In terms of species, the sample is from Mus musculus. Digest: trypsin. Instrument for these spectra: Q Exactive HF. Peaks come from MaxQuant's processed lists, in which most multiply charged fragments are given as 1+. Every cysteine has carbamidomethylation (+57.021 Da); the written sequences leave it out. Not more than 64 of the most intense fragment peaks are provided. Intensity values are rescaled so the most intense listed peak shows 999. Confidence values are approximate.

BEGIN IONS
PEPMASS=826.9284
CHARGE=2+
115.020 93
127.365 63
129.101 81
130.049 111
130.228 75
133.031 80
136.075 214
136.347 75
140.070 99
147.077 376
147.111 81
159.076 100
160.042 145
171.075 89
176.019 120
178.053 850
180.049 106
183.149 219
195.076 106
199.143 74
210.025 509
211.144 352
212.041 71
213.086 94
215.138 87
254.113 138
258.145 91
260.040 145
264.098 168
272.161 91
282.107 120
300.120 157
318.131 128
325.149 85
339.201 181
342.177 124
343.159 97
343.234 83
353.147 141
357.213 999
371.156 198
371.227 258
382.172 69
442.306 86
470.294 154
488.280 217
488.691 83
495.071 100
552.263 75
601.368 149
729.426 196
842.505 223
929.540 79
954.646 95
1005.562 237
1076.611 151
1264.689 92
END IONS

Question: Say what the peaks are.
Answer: 147.111 [y1 +K] | 488.280 [y4 +NNL] | 601.368 [y5 +I] | 729.426 [y6 +Q] | 842.505 [y7 +L] | 1005.562 [y8 +Y] | 1076.611 [y9 +A] | 1264.689 [y11 +ST] | 318.131 [b3 +ETS] | 129.101 [y1-H2O] | 357.213 [y3-NH3] | 213.086 [b2-H2O] | 300.120 [b3-H2O] | 371.156 [b4-H2O] | 342.177 [internal INN] | 136.075 [Y immonium]

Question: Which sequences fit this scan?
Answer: ETSASTAYLQINNLK
Match probability: 0.99
Other candidates: none in contention

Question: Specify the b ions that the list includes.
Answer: b3.

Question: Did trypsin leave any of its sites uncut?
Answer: There are none.

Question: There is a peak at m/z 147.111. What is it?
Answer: m/z 147.111 corresponds to y1, i.e. the last residue (K), charge 1+.